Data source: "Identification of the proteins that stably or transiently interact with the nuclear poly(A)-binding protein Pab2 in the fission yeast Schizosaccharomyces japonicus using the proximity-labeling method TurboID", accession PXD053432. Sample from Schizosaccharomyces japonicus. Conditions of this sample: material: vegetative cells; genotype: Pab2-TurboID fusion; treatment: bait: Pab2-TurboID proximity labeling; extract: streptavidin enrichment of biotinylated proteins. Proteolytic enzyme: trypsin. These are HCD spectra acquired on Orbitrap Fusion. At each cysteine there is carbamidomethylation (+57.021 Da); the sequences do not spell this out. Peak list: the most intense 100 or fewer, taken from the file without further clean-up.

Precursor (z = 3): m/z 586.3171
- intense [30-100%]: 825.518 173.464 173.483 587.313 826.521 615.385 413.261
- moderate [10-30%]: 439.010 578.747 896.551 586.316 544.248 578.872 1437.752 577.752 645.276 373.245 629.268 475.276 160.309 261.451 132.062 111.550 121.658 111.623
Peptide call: SAGGGAFNAQAPLGQAIVK
ID confidence: 0.60
What each peak is:
y8++ 413.261
parent+++ 586.316
y6+ 615.385
y8+ 825.518
y8+ M+1 826.521
y9+ 896.551